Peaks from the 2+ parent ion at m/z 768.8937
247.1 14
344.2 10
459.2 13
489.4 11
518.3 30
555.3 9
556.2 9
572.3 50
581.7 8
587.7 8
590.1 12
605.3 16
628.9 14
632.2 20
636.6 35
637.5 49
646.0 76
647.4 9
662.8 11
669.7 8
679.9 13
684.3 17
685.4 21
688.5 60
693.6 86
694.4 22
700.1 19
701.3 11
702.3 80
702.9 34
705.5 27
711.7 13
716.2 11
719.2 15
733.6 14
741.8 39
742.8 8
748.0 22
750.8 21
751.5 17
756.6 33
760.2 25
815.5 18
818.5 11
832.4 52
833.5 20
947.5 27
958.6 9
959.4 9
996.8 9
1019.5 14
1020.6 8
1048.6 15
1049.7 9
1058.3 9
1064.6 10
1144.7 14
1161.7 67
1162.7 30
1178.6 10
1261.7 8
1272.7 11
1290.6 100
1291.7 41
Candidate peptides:
* FKELSNIDTLEID	99%
PTMs: none | Elemental formula: C68H109N15O25 | Theoretical neutral mass: 1535.7719 Da | Precursor mass error: +0.6 ppm | Backbone bonds with an ion: 9 of 12 | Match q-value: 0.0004 | Stretches of unproven order: F1-K2, E3-L4, I12-D13
Identified fragments:
247.1 14 y2
344.2 10 n/a
459.2 13 n/a
489.4 11 y4
518.3 30 b4
555.3 9 n/a
556.2 9 n/a
572.3 50 n/a
581.7 8 n/a
587.7 8 n/a
590.1 12 n/a
605.3 16 b5
628.9 14 n/a
632.2 20 n/a
636.6 35 n/a
637.5 49 n/a
646.0 76 b11(2+)
647.4 9 n/a
662.8 11 n/a
669.7 8 n/a
679.9 13 n/a
684.3 17 n/a
685.4 21 n/a
688.5 60 n/a
693.6 86 n/a
694.4 22 n/a
700.1 19 n/a
701.3 11 b6-H2O
702.3 80 n/a
702.9 34 n/a
705.5 27 n/a
711.7 13 n/a
716.2 11 n/a
719.2 15 n/a
733.6 14 n/a
741.8 39 n/a
742.8 8 n/a
748.0 22 n/a
750.8 21 n/a
751.5 17 n/a
756.6 33 n/a
760.2 25 n/a
815.5 18 b7-NH3
818.5 11 y7
832.4 52 b7
833.5 20 b7 M+1
947.5 27 b8
958.6 9 n/a
959.4 9 n/a
996.8 9 n/a
1019.5 14 y9
1020.6 8 y9 M+1
1048.6 15 b9
1049.7 9 b9 M+1
1058.3 9 n/a
1064.6 10 n/a
1144.7 14 b10-NH3
1161.7 67 b10
1162.7 30 b10 M+1
1178.6 10 n/a
1261.7 8 y11
1272.7 11 b11-H2O
1290.6 100 b11
1291.7 41 b11 M+1

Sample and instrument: Source organism: Canis lupus familiaris. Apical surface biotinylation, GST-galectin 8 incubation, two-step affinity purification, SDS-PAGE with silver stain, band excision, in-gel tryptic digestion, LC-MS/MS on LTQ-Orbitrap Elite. The sample: treatment: GST-galectin 8 pull-down; extract: apical biotinylation and two-step affinity purification. The digest was prepared with trypsin. Spectra from LTQ Orbitrap Elite, fragmentation method CID. Fragment m/z values are accurate only to about 0.5.